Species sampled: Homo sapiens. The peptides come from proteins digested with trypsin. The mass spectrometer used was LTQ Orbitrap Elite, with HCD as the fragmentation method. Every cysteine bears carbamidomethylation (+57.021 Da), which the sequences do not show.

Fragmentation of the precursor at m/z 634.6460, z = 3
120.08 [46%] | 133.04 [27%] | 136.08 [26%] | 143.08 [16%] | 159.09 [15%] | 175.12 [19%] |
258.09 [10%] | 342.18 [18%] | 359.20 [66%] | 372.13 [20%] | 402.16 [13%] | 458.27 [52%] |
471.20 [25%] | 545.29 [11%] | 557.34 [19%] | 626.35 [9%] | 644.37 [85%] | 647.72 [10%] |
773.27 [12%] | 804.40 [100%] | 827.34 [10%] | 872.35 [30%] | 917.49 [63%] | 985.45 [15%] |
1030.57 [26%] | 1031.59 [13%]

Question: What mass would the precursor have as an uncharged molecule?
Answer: 1900.916 Da, obtained as 3 × (m/z − 1.00728).

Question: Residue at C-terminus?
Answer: R (arginine).

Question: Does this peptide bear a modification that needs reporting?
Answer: No modifications to list.

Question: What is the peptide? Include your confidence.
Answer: AADGSPCNVLLCSVVPSR
Conf.: secure, 99%

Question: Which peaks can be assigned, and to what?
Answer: imm C(cam) 133.04, b2 143.08, y1 175.12, y3-NH3 342.18, y3 359.20, int. PCN 372.13, b5 402.16, y4 458.27, int. PCNV 471.20, y5 557.34, y6-H2O 626.35, y6 644.37, b8 773.27, y7 804.40, b9 872.35, y8 917.49, b10 985.45, y9 1030.57

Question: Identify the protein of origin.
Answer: Lymphocyte antigen 6 complex locus protein G6f (LY6G6F, Q5SQ64), residues 135 to 152.

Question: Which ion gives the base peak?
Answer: The m/z 804.40 peak is y7, meaning the last 7 residues (CSVVPSR), charge 1+.

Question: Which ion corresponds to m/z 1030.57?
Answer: The signal at m/z 1030.57 corresponds to y9, namely the last 9 residues (LLCSVVPSR), charge 1+.

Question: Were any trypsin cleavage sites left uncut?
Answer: The peptide contains none.